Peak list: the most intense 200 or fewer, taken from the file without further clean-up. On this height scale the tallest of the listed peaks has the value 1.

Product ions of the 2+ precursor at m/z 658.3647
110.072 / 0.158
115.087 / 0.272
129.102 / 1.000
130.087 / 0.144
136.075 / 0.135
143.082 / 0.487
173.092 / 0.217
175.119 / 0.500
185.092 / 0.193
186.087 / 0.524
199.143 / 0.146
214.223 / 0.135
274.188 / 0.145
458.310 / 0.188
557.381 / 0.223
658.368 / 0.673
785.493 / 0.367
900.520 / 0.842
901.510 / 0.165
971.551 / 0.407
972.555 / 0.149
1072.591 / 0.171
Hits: {"AATTADEVVAIVR": "99%"}
Modifications: none | Elemental formula: C56H98N16O20 | Mass error: +0.4 ppm | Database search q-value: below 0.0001 | Order taken from the database: E7-V8, A10-I11
Assignments: y1 +R 175.119; y2 +V 274.188; y4 +AI 458.310; y5 +V 557.381; y7 +EV 785.493; y8 +D 900.520; y9 +A 971.551; y10 +T 1072.591; b2 +AA 143.082; a2 115.087; parent^2+ 658.368; int(AT) 173.092; int(VV) 199.143; y9 13C 972.555

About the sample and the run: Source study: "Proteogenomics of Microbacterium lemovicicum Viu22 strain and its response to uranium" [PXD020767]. The sample was taken from Microbacterium sp. LEw-1055. Shotgun proteomics of the bacterium Microbacterium lemovicicum Viu22 exposed to 10 µM uranyl nitrate versus an untreated control, sampled at 30 min, 4 h and 24 h. Proteins were identified against a database derived from the strain's complete genome. The sample: strain: Viu22. Protein cleavage by trypsin. Instrument | Q Exactive HF.